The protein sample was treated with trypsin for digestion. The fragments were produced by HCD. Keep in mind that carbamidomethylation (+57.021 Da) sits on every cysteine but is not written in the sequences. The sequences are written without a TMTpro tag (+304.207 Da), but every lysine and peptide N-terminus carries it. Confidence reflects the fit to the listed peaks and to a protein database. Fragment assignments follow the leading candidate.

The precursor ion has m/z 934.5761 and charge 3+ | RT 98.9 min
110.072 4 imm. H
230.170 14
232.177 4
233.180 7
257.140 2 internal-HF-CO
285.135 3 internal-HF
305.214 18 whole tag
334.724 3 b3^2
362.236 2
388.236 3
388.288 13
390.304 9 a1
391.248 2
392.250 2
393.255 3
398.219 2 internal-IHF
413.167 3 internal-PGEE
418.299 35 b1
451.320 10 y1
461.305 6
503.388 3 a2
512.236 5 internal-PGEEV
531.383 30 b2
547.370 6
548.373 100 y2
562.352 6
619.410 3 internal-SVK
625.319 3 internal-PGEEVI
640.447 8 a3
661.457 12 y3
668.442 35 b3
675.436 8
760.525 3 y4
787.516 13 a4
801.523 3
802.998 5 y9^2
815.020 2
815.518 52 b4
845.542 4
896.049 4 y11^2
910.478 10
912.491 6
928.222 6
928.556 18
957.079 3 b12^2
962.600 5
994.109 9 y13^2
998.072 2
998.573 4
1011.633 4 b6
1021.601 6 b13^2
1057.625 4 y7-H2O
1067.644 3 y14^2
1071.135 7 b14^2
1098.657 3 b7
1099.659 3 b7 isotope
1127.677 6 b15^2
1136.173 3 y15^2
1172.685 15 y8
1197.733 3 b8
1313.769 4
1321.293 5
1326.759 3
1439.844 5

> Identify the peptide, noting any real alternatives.
LIHFPVSVKPGEEVIPK - 0.99

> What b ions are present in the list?
b1, b2, b3, b4, b6, b7, b8, b12, b13, b14 and b15.

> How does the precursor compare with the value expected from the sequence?
m/z (calc) = 934.5752; error = +1.0 ppm.